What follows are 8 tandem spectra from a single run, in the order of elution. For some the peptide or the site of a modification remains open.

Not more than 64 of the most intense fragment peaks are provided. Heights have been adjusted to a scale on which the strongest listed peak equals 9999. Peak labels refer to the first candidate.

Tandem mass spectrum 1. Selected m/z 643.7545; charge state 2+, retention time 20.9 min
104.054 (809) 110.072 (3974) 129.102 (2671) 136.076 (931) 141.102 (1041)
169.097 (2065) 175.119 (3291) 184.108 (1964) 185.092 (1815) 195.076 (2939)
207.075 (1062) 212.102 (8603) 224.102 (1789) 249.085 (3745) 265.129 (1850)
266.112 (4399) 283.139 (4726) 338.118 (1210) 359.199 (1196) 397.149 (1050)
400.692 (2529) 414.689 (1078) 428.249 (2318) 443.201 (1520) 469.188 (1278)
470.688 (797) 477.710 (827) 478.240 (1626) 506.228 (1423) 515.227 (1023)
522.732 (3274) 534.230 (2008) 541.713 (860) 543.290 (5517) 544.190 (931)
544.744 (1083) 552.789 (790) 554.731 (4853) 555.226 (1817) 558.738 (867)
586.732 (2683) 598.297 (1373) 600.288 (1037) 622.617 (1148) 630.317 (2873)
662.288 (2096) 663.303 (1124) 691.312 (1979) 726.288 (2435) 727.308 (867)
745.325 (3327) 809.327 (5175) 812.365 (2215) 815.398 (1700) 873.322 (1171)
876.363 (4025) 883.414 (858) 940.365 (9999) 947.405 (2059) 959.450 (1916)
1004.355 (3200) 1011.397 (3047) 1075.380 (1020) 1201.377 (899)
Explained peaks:
mz,ion
104.054,imm. M
175.119,y(1)
184.108,a(2)
195.076,b(2)-NH3
212.102,b(2)
265.129,b(3)-H2O
266.112,b(3)-NH3
283.139,b(3)
397.149,b(4)-NH3
469.188,y(3)
544.190,b(5)-NH3
554.731,y(9)-CH4SO²⁺
586.732,y(9)²⁺
726.288,y(5)
809.327,y(6)-CH4SO
873.322,y(6)
940.365,y(7)-CH4SO
1004.355,y(7)
1011.397,y(8)-CH4SO
Proposed sequence: NPAMM[Oxidation]QEMM[Dioxidation]R (possible); else NPAMM[Oxidation]QEM[Dioxidation]MR (possible)
Precursor neutral mass: 1285.494 Da

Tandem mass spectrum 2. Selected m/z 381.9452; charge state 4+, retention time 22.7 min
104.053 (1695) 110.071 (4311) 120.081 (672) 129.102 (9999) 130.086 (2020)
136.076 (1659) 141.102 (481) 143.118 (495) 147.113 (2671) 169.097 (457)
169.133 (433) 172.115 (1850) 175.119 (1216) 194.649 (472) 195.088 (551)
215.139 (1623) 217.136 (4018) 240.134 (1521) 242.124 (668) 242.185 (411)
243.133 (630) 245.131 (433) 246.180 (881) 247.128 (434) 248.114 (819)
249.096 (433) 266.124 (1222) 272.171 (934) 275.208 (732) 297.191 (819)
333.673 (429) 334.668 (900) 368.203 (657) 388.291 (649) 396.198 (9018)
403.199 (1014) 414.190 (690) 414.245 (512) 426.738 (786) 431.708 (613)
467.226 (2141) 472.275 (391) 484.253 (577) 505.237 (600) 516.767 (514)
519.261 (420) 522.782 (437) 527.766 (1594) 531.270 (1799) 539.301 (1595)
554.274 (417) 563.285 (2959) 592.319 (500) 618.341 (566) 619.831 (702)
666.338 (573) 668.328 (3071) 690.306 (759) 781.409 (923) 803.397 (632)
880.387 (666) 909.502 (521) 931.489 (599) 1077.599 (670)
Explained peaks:
mz,ion
104.053,imm. M
110.071,imm. H
175.119,y(1)
242.124,b(2)
247.128,b(5)²⁺
266.124,int(AGH)
272.171,y(2)
334.668,y(5)²⁺
368.203,a(4)
396.198,b(4)
403.199,y(6)²⁺
431.708,y(7)²⁺
467.226,y(8)²⁺
531.270,y(4)
592.319,b(6)
668.328,y(5)
Proposed sequence: [Formyl]-GRPGPVAGHHQMPR (likely)
Precursor neutral mass: 1523.752 Da

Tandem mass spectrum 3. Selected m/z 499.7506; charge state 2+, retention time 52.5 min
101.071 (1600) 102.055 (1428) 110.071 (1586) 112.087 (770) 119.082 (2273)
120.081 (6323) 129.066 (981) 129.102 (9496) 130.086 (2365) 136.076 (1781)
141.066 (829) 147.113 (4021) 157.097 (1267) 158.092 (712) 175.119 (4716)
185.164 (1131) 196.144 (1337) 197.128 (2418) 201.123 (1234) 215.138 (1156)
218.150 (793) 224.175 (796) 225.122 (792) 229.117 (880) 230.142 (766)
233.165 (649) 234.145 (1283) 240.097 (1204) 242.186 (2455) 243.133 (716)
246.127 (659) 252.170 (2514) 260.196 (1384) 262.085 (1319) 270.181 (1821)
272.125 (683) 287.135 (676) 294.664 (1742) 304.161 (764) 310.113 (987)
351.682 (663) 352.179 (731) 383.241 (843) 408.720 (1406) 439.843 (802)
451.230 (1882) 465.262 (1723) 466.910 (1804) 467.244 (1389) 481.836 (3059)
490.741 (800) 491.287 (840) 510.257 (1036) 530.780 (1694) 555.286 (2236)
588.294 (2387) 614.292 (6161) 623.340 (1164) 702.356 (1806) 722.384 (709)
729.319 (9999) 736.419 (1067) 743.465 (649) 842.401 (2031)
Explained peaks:
mz,ion
102.055,imm. E
112.087,imm. R-NH3
120.081,imm. F
129.102,a(1)
136.076,imm. Y
157.097,b(1)
158.092,y(1)-NH3
175.119,y(1)
201.123,int(ID-CO)
229.117,int(ID)
242.186,a(2)
252.170,b(2)-H2O
270.181,b(2)
287.135,y(2)-NH3
304.161,y(2)
451.230,y(3)
490.741,precursor-H2O²⁺
614.292,y(4)
729.319,y(5)
842.401,y(6)
Proposed sequence: [Formyl]-KIDYFER (probable)
Modified residues: formylation on the N-terminus
Chemical formula: C46H67N11O14
Species: Homo sapiens
Precursor neutral mass: 997.487 Da

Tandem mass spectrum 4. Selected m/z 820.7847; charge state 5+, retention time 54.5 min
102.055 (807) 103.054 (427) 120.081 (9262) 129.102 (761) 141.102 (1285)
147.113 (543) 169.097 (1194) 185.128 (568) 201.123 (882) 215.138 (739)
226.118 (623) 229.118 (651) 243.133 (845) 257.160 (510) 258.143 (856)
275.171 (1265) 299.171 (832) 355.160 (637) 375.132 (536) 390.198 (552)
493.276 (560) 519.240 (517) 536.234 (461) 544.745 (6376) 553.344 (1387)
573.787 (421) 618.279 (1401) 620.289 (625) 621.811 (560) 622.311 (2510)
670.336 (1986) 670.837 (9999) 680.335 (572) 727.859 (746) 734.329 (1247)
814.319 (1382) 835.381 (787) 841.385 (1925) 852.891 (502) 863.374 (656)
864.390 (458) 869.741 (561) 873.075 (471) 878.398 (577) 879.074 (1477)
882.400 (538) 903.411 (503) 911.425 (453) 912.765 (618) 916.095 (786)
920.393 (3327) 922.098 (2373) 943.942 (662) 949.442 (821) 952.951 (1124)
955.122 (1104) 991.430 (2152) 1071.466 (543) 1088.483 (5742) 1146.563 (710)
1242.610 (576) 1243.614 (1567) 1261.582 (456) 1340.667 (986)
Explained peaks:
mz,ion
102.055,a(1)
120.081,imm. F
129.102,y(1)-H2O
141.102,int(PA-CO)
147.113,y(1)
169.097,int(PA)
201.123,int(TV)
215.138,a(2)
226.118,int(PAG)
229.118,int(DI)
243.133,b(2)
257.160,y(2)-H2O
258.143,y(2)-NH3
275.171,y(2)
355.160,int(PAGE)
375.132,int(DC[Carbamidomethyl]V)
390.198,y(3)
493.276,b(4)
519.240,y(4)
536.234,y(10)-NH3²⁺
544.745,y(10)²⁺
618.279,y(11)²⁺
620.289,y(5)
680.335,b(11)²⁺
734.329,y(6)
841.385,b(21)³⁺
852.891,b(14)²⁺
863.374,y(7)
879.074,b(22)³⁺
903.411,b(15)²⁺
920.393,y(8)
922.098,b(23)³⁺
943.942,b(16)-H2O²⁺
952.951,b(16)²⁺
955.122,b(24)³⁺
991.430,y(9)
1071.466,y(10)-NH3
1088.483,y(10)
1261.582,b(21)²⁺
Proposed sequence: EILHNTEKEQHTEDTVKDC[Carbamidomethyl]VDIEVFPAGENTEDQK selected as M+2 (confident)
Modified residues: carbamidomethylation on C19
Chemical formula: C172H269N47O67S
Species: Homo sapiens
Precursor neutral mass: 4098.887 Da (M+2 peak)

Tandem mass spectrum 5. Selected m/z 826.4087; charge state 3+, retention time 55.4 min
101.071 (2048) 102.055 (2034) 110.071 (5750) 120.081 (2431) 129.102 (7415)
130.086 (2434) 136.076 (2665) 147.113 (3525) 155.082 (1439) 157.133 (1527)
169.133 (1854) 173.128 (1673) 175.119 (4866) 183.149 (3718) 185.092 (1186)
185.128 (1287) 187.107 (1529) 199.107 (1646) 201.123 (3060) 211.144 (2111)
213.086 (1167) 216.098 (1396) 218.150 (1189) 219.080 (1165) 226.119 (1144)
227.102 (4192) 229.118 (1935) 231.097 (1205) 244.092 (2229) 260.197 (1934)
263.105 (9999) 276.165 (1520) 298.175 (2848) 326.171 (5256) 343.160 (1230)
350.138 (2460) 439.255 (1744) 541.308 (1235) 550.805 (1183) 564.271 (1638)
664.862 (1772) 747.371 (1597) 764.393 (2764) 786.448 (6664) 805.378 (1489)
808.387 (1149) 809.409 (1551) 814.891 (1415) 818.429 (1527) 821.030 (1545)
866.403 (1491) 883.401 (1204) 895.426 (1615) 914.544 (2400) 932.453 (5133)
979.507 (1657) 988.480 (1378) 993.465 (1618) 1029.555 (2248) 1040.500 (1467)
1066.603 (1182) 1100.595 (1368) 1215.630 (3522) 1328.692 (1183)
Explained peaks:
mz,ion
101.071,imm. Q
102.055,imm. E
129.102,y(1)-H2O
130.086,y(1)-NH3
136.076,imm. Y
147.113,y(1)
260.197,y(2)
747.371,y(13)²⁺
809.409,y(6)
932.453,y(17)²⁺
979.507,y(8)
Proposed sequence: STPLSQPSAN[Deamidated]GVQTEGLDYDRLK (likely)
Precursor neutral mass: 2476.204 Da

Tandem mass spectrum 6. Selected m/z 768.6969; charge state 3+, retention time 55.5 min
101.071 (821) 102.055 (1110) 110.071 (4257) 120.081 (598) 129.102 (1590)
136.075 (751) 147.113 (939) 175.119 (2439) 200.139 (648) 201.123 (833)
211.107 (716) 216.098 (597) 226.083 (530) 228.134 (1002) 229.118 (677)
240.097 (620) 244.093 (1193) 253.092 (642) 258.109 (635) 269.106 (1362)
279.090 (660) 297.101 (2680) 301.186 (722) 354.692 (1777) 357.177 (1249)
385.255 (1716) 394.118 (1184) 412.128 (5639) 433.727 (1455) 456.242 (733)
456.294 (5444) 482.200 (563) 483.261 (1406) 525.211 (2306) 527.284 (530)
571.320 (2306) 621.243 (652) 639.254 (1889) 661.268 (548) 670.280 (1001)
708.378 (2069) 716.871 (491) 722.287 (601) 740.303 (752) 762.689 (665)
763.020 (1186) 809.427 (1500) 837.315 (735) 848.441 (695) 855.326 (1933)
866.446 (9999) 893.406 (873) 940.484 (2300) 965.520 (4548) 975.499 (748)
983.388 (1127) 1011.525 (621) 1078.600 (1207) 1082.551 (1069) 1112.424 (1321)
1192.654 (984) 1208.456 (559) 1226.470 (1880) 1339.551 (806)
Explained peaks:
mz,ion
101.071,imm. Q
102.055,imm. E
110.071,imm. H
175.119,y(1)
200.139,int(LN-CO)
201.123,int(DL-CO)
216.098,int(NT)
228.134,int(LN)
229.118,int(DL)
240.097,int(QE-H2O)
244.093,int(DQ)
253.092,int(HD)
258.109,int(QE)
269.106,a(2)
279.090,b(2)-H2O
297.101,b(2)
354.692,y(6)²⁺
357.177,int(ENL)
385.255,y(3)
394.118,b(3)-H2O
412.128,b(3)
433.727,y(8)²⁺
456.242,int(ENLV)
456.294,y(4)
483.261,y(9)²⁺
525.211,b(4)
571.320,y(5)
621.243,b(5)-H2O
639.254,b(5)
670.280,b(11)²⁺
708.378,y(6)
722.287,b(6)-H2O
740.303,b(6)
762.689,precursor-H2O³⁺
763.020,precursor-NH3³⁺
809.427,y(7)
837.315,b(7)-H2O
848.441,y(8)-H2O
855.326,b(7)
866.446,y(8)
965.520,y(9)
983.388,b(8)
1078.600,y(10)
1112.424,b(9)
1208.456,b(10)-H2O
1226.470,b(10)
1339.551,b(11)
Proposed sequence: [Formyl]-MHDLNTDQENLVGTHDAPIR (probable)
Modified residues: formylation on the N-terminus
Chemical formula: C95H150N30O35S
Species: Homo sapiens
Precursor neutral mass: 2303.069 Da

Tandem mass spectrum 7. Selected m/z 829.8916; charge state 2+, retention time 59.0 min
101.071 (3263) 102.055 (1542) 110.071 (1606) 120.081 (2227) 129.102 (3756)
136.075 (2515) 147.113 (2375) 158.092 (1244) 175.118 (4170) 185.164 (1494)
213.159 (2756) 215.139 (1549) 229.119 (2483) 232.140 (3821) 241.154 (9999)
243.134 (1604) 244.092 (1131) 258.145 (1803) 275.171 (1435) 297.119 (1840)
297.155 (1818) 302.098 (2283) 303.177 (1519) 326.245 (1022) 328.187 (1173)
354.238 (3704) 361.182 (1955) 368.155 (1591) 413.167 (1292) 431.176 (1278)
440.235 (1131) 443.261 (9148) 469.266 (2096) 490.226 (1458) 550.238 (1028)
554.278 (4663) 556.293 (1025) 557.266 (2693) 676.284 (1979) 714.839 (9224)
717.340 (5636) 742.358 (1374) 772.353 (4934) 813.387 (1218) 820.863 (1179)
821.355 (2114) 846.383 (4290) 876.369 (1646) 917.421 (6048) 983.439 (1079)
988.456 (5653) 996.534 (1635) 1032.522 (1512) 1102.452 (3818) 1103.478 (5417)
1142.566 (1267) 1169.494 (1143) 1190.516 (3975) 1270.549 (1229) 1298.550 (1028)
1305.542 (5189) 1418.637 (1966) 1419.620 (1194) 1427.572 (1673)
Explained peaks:
mz,ion
101.071,imm. Q
102.055,imm. E
110.071,imm. H
136.075,imm. Y
158.092,y(1)-NH3
175.118,y(1)
213.159,a(2)
229.119,int(LD)
241.154,b(2)
303.177,y(2)
326.245,a(3)
328.187,int(VLD)
354.238,b(3)
431.176,int(LDSD)
440.235,y(3)
469.266,b(4)
554.278,y(5)
556.293,b(5)
717.340,y(6)
742.358,b(7)
846.383,y(7)
917.421,y(8)
988.456,y(9)
1103.478,y(10)
1190.516,y(11)
1305.542,y(12)
1418.637,y(13)
Proposed sequence: [Formyl]-IVLDSDAAEYGGHQR (probable)
Modified residues: formylation on the N-terminus
Chemical formula: C70H107N21O26
Species: Homo sapiens
Precursor neutral mass: 1657.769 Da

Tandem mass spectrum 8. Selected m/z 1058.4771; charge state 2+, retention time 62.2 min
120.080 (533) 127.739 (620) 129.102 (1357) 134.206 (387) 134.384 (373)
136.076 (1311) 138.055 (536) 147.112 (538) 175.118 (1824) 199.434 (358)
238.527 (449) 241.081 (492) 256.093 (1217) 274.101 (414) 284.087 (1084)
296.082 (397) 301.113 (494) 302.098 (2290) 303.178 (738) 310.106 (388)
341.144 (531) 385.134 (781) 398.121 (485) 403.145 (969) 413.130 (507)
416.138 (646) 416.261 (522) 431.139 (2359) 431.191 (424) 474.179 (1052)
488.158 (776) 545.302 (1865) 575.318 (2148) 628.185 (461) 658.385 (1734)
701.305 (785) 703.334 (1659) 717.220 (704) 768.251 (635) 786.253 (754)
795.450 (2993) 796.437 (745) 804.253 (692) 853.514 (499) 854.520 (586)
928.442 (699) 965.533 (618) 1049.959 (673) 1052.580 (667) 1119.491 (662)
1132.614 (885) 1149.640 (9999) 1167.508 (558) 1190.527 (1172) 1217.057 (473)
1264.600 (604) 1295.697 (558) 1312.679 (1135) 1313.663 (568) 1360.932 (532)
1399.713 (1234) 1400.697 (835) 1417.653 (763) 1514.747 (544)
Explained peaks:
mz,ion
136.076,imm. Y
175.118,y(1)
274.101,a(3)
284.087,b(3)-H2O
301.113,int(EGN)
302.098,b(3)
303.178,y(2)
403.145,a(4)
413.130,b(4)-H2O
416.138,int(EGND)
416.261,y(3)
431.139,b(4)
488.158,b(5)
545.302,y(4)
575.318,y(10)²⁺
658.385,y(5)
717.220,b(7)
786.253,b(8)-H2O
795.450,y(6)
804.253,b(8)
965.533,y(8)
1049.959,precursor-NH3²⁺
1052.580,y(9)
1132.614,y(10)-NH3
1149.640,y(10)
1295.697,y(11)-NH3
1312.679,y(11)
1399.713,y(12)
1514.747,y(13)
Proposed sequence: [Formyl]-DSAEGNDSYPSGIHLELQR (probable)
Modified residues: formylation on the N-terminus
Chemical formula: C88H134N26O35
Species: Homo sapiens
Precursor neutral mass: 2114.940 Da

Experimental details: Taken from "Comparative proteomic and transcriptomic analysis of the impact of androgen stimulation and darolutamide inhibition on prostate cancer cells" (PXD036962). The sample was obtained from Homo sapiens. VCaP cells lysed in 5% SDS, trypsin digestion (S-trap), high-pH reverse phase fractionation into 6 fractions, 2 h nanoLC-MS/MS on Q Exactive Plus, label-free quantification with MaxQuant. Experimental condition: strain: VCaP; material: prostate cancer cell line. Protease for the digest: trypsin. MS/MS on Q Exactive Plus, fragmentation by HCD.